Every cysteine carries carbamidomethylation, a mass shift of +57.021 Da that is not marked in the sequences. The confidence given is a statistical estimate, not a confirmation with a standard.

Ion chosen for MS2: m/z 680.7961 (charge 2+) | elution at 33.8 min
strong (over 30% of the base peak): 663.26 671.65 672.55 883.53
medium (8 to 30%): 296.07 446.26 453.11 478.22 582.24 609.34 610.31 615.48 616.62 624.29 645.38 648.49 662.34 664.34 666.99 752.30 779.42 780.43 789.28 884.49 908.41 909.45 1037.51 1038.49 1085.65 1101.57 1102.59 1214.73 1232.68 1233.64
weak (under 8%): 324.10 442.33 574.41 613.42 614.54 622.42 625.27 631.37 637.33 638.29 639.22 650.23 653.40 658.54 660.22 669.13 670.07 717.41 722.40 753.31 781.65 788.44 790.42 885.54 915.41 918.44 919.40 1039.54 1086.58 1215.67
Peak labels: y4 (446.26), y5 +Y (609.34), y6 +L (722.40), y7 +G (779.42), y8 +E (908.41), y9 +E (1037.51), b2 +CY (324.10), b3 +E (453.11), b4 +E (582.24), b5 +G (639.22), b6 +L (752.30), b7 +Y (915.41), a2 (296.07), parent-H2O²⁺ (671.65), y5+i (610.31), y7+i (780.43), y8+i (909.45), y9+i (1038.49)
Suggested sequence: CYEEGLYEAAR
ID confidence: very strong
Elemental formula: C58H85N15O21S | Calculated mass: 1359.5765 Da | Error: +0.8 ppm | Cleavages seen: 6 of 10 | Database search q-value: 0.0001 | Protein: Clathrin heavy chain (CHLRE_02g101400v5, A0A2K3E2B8) | Location: 1216-1226 | Species: Chlamydomonas reinhardtii

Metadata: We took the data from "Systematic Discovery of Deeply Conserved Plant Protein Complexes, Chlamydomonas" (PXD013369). The sample derives from Chlamydomonas reinhardtii. The sample: run type: fraction series; material: whole cells; fraction: 50. Enzymatic digestion was performed using trypsin. Frag. method: CID. The fragment scans are low resolution (about ±0.5 m/z).